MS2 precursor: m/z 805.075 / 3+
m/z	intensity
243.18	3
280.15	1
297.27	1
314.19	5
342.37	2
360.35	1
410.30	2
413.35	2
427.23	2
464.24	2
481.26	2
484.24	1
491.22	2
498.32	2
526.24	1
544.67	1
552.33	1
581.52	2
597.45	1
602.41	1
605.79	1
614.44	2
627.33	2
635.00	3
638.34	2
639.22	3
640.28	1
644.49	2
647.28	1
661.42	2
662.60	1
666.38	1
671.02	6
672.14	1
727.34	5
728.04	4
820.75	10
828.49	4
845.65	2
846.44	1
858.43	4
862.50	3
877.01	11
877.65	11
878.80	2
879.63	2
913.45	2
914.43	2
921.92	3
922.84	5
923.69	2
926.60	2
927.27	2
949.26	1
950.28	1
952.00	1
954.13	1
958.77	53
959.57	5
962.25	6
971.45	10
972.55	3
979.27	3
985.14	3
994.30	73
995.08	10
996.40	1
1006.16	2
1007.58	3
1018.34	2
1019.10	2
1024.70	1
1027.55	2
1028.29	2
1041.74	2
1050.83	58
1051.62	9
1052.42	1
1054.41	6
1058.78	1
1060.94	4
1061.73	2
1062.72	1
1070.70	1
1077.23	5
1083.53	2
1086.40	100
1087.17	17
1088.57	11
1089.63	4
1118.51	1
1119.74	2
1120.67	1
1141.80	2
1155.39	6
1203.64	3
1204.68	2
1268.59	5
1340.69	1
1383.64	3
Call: NQALAYLADLHDPEIM(ox)EIVNK
Estimated confidence: 99%
Modifications: oxidation on M16
Chemical formula: C106H169N27O35S
Intensity explained: 63%
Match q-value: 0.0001
Protein: Aminopeptidase N (pepN, Q6MK88)
Organism: Bdellovibrio bacteriovorus
Measured neutral mass: 2412.203 Da
Residues the ladder does not order: N1-Q2, A8-D9, P13-E14, I15-E17, V19-K21
Identified fragments: [(1086.40, "y19++"), (994.30, "y17++"), (1050.83, "y18++"), (958.77, "y16++"), (877.01, "y15++"), (1088.57, "y9"), (820.75, "y14++"), (971.45, "b17++"), (671.02, "y11++"), (727.34, "y12++"), (314.19, "b3"), (1089.63, "y9 M+1"), (828.49, "b8-NH3"), (1203.64, "y10"), (862.50, "y7"), (427.23, "b4"), (661.42, "b6"), (1027.55, "b18++"), (498.32, "b5"), (1204.68, "y10 M+1"), (662.60, "b6 M+1")]

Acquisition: The sample: organism: Bdellovibrio bacteriovorus; material: cells; extract: sucrose gradient top fraction (soluble cytosolic proteins); method: LTQ Orbitrap Velos, CID, 120 min stepped gradient. The protease used was trypsin. Precursor fragmentation: CID. Fragment m/z values are accurate only to about 0.5.